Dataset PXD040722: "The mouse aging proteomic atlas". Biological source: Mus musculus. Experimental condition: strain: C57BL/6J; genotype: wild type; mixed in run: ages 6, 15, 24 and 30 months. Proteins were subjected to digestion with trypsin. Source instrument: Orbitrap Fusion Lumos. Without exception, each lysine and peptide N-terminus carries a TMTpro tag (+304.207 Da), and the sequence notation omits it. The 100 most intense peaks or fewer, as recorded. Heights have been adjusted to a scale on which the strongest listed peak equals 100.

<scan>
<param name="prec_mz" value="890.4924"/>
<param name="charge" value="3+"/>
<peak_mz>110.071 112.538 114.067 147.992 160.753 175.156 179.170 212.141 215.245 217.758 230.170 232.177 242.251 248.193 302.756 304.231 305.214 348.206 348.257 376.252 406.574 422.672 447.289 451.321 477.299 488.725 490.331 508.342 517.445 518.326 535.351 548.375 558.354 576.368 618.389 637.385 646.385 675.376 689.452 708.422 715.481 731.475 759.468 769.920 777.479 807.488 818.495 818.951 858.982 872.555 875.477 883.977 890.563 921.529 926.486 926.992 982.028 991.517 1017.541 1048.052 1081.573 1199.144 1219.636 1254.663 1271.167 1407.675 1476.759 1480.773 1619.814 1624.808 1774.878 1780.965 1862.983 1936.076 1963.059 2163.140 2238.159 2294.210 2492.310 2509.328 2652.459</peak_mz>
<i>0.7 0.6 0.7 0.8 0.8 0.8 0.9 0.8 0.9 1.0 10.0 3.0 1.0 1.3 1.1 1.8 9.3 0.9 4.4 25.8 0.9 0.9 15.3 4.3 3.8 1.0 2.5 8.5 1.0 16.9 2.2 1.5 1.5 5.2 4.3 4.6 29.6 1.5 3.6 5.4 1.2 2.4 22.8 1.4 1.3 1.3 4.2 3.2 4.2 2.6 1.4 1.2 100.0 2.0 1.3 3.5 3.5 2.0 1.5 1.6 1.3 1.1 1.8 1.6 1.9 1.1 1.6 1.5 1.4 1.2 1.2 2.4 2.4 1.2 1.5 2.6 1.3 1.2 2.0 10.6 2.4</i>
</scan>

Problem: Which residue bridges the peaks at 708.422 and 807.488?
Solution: Gap of 99.066 observed, consistent with residue mass 99.068 for valine (V).

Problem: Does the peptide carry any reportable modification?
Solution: Negative.

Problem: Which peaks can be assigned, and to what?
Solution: {"451.321": "y1", "508.342": "y2", "637.385": "y3", "708.422": "y4", "807.488": "y5", "921.529": "y6", "926.486": "y15++", "2294.210": "y19", "376.252": "b1", "477.299": "b2", "576.368": "b3", "689.452": "b4", "818.495": "b5", "1862.983": "b15", "1081.573": "b18++", "490.331": "y2-H2O", "558.354": "b3-H2O", "348.257": "a1", "548.375": "a3", "305.214": "whole tag"}

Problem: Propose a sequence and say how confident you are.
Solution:
* ATVLESEGTRESAINVAEGK: almost certain

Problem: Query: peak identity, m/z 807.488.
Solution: For m/z 807.488, the assignment is y5: the last 5 residues (VAEGK), charge 1+.